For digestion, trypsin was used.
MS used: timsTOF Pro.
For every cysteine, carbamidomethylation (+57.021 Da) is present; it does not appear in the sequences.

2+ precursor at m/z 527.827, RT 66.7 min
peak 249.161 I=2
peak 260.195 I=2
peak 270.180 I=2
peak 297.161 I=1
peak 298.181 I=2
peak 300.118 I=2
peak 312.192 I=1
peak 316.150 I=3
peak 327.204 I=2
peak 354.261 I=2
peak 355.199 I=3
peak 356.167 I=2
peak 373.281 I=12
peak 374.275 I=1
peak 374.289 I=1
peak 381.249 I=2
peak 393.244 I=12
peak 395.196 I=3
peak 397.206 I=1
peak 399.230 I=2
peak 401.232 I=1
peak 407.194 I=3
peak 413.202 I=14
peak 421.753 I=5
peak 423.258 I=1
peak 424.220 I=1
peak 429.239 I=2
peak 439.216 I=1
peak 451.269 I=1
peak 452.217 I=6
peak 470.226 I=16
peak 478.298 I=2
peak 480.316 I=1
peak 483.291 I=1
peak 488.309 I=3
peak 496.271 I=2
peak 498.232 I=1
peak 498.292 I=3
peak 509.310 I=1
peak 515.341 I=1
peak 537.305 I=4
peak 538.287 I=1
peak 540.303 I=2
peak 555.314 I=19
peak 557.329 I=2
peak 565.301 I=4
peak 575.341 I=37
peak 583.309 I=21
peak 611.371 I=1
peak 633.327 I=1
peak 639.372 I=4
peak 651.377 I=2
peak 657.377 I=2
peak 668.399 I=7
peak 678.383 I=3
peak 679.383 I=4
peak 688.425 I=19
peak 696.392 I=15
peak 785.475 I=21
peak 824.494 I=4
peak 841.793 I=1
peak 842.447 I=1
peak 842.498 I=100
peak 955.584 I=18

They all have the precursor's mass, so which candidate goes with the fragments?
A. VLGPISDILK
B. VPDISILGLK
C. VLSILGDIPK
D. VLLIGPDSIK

Result: A, VLGPISDILK.

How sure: 99%
Fragment matches:
y2: 260.195
b3: 270.180
internal ISD: 316.150
internal GPIS: 355.199
y3: 373.281
internal LGPI: 381.249
y7 2+: 393.244
internal PISD: 413.202
y8 2+: 421.753
y9 2+: 478.298
b5: 480.316
y4: 488.309
y5-H2O: 557.329
y5: 575.341
internal PISDIL: 639.372
y6: 688.425
y7: 785.475
y8-H2O: 824.494
y8: 842.498
y9: 955.584